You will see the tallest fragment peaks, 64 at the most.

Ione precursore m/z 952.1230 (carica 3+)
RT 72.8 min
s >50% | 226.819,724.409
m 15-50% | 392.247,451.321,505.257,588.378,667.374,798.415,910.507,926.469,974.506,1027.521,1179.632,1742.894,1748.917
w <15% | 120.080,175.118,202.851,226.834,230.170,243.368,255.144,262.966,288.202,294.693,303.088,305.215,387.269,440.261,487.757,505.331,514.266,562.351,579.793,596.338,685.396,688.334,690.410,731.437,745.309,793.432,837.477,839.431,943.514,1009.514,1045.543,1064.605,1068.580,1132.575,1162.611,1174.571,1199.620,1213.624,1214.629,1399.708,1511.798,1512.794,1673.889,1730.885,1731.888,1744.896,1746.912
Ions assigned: [(120.080, "immonium F"), (175.118, "y1"), (288.202, "y2"), (305.215, "tag ion"), (387.269, "y3"), (392.247, "b1"), (487.757, "y8^2"), (514.266, "y9-H2O^2"), (596.338, "b3"), (667.374, "b4"), (685.396, "y6-CH4SO"), (798.415, "b5"), (910.507, "y8-CH4SO"), (926.469, "b6"), (974.506, "y8"), (1009.514, "b7-H2O"), (1027.521, "b7"), (1045.543, "y9"), (1068.580, "y10-CH4SO"), (1132.575, "y10"), (1174.571, "b8"), (1199.620, "y11-CH4SO")]
Match: [+304.2071]-SFGAMQTFNSSEMSAPQM[+15.9949]QSVLR, confident, 99%
PTMs: a TMTpro tag on the N-terminus and oxidation on M18
Formula: C114[13C]7H193N31[15N]2O40S3
Calculated mass: 2853.3420 Da
Mass error: +1.8 ppm
Cleavages seen: 13 of 22
Precursor neutral mass: 2853.347 Da
Order not fixed by the main ion series: F2-G3, N9-M13, P16-S20
Probable co-eluting peptide: [+304.2071]-SLGQFNLDGINPAPR (2+), giving y4 440.261, b2 505.331, b3 562.351, b4 690.410, y7 724.409, b5 837.477, y8 839.431, b7 1064.605, b8 1179.632, y11 1213.624, y14 1511.798

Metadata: The peptides result from digestion with trypsin. The mass spectrometer used for acquisition was Orbitrap Fusion Lumos.